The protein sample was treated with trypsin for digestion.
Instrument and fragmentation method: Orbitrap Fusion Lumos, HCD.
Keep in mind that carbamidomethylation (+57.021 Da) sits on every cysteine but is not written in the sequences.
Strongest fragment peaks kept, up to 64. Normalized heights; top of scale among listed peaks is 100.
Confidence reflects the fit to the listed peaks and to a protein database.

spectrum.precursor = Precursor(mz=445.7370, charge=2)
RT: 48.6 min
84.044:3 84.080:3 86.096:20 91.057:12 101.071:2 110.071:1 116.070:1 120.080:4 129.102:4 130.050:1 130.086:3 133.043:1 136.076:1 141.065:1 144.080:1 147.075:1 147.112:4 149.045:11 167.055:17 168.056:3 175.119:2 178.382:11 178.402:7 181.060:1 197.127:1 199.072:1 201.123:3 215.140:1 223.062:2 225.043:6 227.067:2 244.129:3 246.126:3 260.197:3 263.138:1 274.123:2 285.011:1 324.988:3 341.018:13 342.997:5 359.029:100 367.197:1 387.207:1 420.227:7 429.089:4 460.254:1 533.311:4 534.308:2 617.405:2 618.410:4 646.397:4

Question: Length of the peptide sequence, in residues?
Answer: The peptide has 7 residues.

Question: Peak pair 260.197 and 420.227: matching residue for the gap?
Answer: The residue matching the gap of 160.030 is cysteine (C) with carbamidomethylation, residue mass 160.031.

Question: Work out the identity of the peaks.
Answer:
imm(E-H2O): 84.04
imm(K-NH3): 84.08
imm(L/I): 86.10
y1-H2O: 129.10
y1-NH3: 130.09
imm(C(cam)): 133.04
y1: 147.11
b2-H2O: 227.07
y2: 260.20
y3: 420.23
y4: 533.31
y5: 646.40

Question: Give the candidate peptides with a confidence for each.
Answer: EDLLCLK (prob. 98%)

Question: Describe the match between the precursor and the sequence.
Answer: Theoretical m/z = 445.7362, thus error = +1.7 ppm.